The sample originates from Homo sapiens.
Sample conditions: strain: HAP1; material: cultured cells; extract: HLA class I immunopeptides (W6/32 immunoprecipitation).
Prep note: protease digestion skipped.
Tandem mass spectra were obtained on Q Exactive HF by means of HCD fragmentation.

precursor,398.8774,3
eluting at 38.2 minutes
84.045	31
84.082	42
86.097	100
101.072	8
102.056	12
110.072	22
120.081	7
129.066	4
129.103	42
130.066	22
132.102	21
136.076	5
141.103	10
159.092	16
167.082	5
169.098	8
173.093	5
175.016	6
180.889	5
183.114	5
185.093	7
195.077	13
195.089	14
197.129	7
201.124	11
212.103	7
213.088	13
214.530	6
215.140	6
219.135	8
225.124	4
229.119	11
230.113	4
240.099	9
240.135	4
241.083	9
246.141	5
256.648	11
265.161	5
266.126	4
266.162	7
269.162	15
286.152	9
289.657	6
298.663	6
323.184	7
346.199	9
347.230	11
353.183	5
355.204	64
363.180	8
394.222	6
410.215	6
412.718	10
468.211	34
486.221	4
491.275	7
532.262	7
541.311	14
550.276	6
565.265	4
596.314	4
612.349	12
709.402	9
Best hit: QELDPAGHKSL 0.99
Mods: none | Elemental formula: C51H83N15O18 | Mass error: +5.3 ppm | Intensity explained: 71% | Bonds covered: 7 of 10 | Species: Homo sapiens | Precursor neutral mass: 1193.610 Da
Assigned peaks:
84.045	31 = E-H2O immonium
84.082	42 = K-NH3 immonium
86.097	100 = L/I immonium
101.072	8 = a1
102.056	12 = E immonium
110.072	22 = H immonium
120.081	7 = n/a
129.066	4 = AG internal
129.103	42 = n/a
130.066	22 = n/a
132.102	21 = y1
136.076	5 = n/a
141.103	10 = PA-CO internal
159.092	16 = n/a
167.082	5 = n/a
169.098	8 = PA internal
173.093	5 = n/a
175.016	6 = n/a
180.889	5 = n/a
183.114	5 = n/a
185.093	7 = DP-CO internal
195.077	13 = n/a
195.089	14 = GH internal
197.129	7 = n/a
201.124	11 = y2-H2O
212.103	7 = n/a
213.088	13 = DP internal
214.530	6 = n/a
215.140	6 = n/a
219.135	8 = y2
225.124	4 = n/a
229.119	11 = LD internal
230.113	4 = a2
240.099	9 = b2-H2O
240.135	4 = n/a
241.083	9 = b2-NH3
246.141	5 = n/a
256.648	11 = n/a
265.161	5 = n/a
266.126	4 = AGH internal
266.162	7 = HK internal
269.162	15 = n/a
286.152	9 = n/a
289.657	6 = n/a
298.663	6 = n/a
323.184	7 = GHK internal
346.199	9 = y7-H2O++
347.230	11 = y3
353.183	5 = b3-H2O
355.204	64 = y7++
363.180	8 = PAGH internal
394.222	6 = AGHK internal
410.215	6 = GHKS internal
412.718	10 = y8++
468.211	34 = b4-H2O
486.221	4 = b4
491.275	7 = PAGHK internal
532.262	7 = b10++
541.311	14 = y5
550.276	6 = n/a
565.265	4 = b5-H2O
596.314	4 = n/a
612.349	12 = y6
709.402	9 = y7